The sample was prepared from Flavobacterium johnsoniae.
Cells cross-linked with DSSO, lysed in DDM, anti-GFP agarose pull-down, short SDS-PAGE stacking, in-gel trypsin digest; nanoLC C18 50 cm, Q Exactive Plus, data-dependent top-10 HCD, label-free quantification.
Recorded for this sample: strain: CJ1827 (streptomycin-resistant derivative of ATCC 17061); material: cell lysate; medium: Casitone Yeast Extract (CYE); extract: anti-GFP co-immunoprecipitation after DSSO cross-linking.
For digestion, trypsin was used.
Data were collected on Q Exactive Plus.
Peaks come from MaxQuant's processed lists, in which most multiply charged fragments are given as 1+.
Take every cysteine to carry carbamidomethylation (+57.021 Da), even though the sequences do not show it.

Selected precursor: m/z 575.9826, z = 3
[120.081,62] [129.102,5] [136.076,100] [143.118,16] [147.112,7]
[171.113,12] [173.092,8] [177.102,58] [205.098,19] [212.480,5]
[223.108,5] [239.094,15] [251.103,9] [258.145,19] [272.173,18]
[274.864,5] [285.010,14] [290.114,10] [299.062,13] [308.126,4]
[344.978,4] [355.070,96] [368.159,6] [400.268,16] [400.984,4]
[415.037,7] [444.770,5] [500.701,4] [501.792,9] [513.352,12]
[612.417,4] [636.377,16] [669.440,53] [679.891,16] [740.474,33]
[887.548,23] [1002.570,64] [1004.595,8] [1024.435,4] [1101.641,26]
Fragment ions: 272.173 y2+, 400.268 y3+, 513.352 y4+, 612.417 y5+, 669.440 y6+, 740.474 y7+, 887.548 y8+, 1002.570 y9+, 501.792 y9++, 1101.641 y10+, 636.377 y12++, 679.891 y13++, 205.098 b2+, 368.159 b3+, 177.102 a2+, 143.118 internal-GL-CO, 171.113 internal-GL, 223.108 internal-YS-CO, 251.103 internal-YS, 258.145 internal-SGL, 290.114 internal-YSG-H2O, 308.126 internal-YSG, 120.081 imm(F), 136.076 imm(Y)
Possible identities:
1) GFYSGLVDFAGVIKPR, 99%
Chemical formula: C82H124N20O21
Monoisotopic mass: 1724.9250 Da
Precursor mass error: +0.6 ppm
Bond coverage: 12 of 15
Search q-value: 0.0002
Residues the ladder does not order: G1-F2, G5-L6, P15-R16